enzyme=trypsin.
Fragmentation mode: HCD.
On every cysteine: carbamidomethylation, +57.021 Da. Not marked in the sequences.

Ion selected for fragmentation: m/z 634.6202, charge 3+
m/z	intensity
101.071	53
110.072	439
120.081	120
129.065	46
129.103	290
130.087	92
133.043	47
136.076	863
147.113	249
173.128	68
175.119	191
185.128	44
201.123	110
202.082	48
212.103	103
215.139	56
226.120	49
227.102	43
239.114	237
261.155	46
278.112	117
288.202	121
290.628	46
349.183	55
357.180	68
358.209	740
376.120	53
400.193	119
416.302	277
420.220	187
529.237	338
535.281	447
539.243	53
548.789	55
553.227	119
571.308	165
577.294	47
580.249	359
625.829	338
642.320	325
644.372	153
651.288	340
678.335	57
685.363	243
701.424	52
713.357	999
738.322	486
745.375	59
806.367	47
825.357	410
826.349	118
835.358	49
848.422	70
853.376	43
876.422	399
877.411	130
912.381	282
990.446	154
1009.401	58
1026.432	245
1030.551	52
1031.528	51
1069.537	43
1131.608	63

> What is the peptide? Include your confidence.
RAGDELAYNSSSACASSR
Match confidence: 99%

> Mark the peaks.
y1 +R = 175.12, y3 +SS = 349.18, y4 +A = 420.22, y5 +C = 580.25, y5^2 = 290.63, y6 +A = 651.29, y7 +S = 738.32, y8 +S = 825.36, y9 +S = 912.38, y10 +N = 1026.43, b4 = 400.19, b5 +E = 529.24, b6 +L = 642.32, b7 +A = 713.36, b7^2 = 357.18, b8 +Y = 876.42, b10^2 +NS = 539.24, y10-NH3 = 1009.40, a7 = 685.36, a8 = 848.42, internal-AG-CO = 101.07, internal-AG = 129.07, internal-LA = 185.13, internal-NS = 202.08, internal-YN = 278.11, imm C(cam) = 133.04, imm Y = 136.08

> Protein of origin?
CDK2-associated and cullin domain-containing protein 1 (CACUL1, Q86Y37), residues 349 to 366.

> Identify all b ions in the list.
b4, b5, b6, b7, b8 and b10.